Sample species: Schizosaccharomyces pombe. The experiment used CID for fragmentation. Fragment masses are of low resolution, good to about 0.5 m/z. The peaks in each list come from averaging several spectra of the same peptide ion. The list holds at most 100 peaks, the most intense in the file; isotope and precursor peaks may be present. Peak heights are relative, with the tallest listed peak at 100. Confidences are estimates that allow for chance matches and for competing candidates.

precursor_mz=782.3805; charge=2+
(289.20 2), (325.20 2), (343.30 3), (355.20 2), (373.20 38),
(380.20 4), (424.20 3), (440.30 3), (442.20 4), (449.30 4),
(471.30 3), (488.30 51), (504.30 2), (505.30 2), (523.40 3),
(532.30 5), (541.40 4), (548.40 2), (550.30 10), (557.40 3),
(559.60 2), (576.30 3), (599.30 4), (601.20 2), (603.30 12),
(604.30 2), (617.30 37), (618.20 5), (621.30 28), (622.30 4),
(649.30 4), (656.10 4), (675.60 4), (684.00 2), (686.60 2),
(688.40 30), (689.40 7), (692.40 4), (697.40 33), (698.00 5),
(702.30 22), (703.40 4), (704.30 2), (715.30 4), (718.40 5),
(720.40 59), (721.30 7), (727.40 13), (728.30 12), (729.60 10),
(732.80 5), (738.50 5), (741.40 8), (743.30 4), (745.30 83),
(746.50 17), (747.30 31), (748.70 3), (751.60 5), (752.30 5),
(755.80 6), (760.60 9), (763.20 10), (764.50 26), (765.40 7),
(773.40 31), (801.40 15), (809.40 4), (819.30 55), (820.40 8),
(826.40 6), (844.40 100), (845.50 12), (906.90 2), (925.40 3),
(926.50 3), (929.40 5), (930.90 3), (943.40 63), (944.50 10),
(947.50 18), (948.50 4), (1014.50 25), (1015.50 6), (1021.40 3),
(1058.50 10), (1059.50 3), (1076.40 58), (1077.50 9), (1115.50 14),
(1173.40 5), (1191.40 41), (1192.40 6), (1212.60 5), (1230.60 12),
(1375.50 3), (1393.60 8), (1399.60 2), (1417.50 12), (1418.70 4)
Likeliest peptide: AVYDTAVVQEDPEK, high, 99%
Theoretical neutral mass: 1562.7464 Da; Backbone bonds with an ion: 12 of 13; Order not shown by the fragments: P12-E13
Identified fragments: y3-H2O = 355.20 | y3 = 373.20 | b4 = 449.30 | y4-NH3 = 471.30 | y4 = 488.30 | b5-H2O = 532.30 | b5 = 550.30 | y5-H2O = 599.30 | b6-H2O = 603.30 | y5 = 617.30 | y5+i = 618.20 | b6 = 621.30 | b6+i = 622.30 | a7 = 692.40 | y12²⁺ = 697.40 | b7-H2O = 702.30 | b7-H2O+i = 703.40 | b7 = 720.40 | b7+i = 721.30 | y6-H2O = 727.40 | y6 = 745.30 | y13²⁺ = 747.30 | precursor-H2O²⁺ = 773.40 | b8-H2O = 801.40 | b8 = 819.30 | b8+i = 820.40 | y7-H2O = 826.40 | y7 = 844.40 | y7+i = 845.50 | y8-H2O = 925.40 | b9-H2O = 929.40 | y8 = 943.40 | y8+i = 944.50 | b9 = 947.50 | b9+i = 948.50 | y9 = 1014.50 | y9+i = 1015.50 | b10-H2O = 1058.50 | b10 = 1076.40 | b10+i = 1077.50 | y10 = 1115.50 | b11 = 1191.40 | b11+i = 1192.40 | y11-H2O = 1212.60 | y11 = 1230.60 | y12 = 1393.60 | b13-H2O = 1399.60 | b13 = 1417.50 | b13+i = 1418.70